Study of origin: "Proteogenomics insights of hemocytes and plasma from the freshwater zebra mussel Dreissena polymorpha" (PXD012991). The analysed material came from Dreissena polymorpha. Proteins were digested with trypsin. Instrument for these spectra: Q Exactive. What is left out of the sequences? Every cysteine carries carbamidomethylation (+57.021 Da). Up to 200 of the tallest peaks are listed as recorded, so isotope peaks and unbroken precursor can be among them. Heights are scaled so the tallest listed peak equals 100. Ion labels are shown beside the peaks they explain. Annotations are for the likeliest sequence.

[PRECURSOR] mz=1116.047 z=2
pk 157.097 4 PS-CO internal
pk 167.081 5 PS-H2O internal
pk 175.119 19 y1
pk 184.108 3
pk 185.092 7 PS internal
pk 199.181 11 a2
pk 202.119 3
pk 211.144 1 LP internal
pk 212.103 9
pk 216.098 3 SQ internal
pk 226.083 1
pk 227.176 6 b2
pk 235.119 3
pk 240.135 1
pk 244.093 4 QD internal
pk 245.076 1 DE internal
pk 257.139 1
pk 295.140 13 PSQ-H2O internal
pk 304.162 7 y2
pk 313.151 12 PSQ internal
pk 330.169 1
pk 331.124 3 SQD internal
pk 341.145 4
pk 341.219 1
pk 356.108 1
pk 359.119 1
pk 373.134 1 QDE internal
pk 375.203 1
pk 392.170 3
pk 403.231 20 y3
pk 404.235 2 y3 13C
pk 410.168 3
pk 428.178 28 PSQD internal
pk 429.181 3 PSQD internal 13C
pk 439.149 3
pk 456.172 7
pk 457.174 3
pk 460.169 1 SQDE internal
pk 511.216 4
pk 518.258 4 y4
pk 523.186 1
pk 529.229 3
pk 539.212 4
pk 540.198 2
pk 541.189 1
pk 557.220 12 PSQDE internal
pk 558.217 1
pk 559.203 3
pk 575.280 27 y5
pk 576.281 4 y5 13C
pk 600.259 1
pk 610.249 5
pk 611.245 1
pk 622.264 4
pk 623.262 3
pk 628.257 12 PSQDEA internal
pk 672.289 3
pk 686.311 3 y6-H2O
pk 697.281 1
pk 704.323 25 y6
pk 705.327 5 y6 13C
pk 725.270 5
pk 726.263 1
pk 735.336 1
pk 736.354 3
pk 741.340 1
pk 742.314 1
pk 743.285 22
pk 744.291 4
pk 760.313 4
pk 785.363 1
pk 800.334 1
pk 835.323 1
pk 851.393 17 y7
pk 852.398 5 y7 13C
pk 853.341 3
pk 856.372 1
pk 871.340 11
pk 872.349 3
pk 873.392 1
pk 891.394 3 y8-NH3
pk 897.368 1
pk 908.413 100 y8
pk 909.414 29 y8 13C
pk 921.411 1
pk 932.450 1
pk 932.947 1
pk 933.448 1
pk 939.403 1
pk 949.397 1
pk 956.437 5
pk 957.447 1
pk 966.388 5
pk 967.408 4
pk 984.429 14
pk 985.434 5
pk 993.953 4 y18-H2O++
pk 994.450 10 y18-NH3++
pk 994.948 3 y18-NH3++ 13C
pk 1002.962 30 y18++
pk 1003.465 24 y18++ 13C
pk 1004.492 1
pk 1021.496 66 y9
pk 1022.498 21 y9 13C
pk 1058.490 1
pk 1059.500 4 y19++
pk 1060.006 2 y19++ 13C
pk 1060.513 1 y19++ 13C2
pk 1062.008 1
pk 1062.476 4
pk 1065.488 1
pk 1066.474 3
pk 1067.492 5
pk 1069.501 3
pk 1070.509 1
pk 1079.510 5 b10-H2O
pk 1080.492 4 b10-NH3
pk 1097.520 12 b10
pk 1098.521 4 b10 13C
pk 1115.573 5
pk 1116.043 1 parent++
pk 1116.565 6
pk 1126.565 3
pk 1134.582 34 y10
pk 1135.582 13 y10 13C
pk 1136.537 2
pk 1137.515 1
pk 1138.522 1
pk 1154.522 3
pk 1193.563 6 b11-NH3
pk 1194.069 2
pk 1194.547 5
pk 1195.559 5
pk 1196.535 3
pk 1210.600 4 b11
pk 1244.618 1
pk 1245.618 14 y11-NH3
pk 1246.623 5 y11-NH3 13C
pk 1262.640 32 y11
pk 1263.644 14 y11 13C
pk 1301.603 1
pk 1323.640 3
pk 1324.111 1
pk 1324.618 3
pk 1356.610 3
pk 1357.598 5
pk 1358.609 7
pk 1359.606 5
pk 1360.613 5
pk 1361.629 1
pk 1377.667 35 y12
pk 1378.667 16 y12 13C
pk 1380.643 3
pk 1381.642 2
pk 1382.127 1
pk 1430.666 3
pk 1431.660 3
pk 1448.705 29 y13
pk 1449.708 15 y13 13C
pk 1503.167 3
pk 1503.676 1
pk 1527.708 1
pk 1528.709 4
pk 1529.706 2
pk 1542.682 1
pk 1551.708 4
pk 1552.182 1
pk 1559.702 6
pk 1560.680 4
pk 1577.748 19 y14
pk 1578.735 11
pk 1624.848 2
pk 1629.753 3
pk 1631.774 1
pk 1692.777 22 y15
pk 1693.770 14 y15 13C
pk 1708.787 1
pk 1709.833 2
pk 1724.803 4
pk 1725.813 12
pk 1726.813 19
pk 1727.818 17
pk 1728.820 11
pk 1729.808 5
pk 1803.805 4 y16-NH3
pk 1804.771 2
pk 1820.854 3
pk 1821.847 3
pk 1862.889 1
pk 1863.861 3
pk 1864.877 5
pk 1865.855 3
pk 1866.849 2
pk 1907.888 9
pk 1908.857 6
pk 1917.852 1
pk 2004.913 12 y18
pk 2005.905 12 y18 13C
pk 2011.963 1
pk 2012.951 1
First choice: LLPSQDEADQLLGFEGDVER
Match confidence: 99%
Theoretical neutral mass: 2230.0754 Da | Intensity explained: 66% | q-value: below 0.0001 | Organism: Dreissena polymorpha | Precursor neutral mass: 2230.079 Da | Order not shown by the fragments: P3-Q5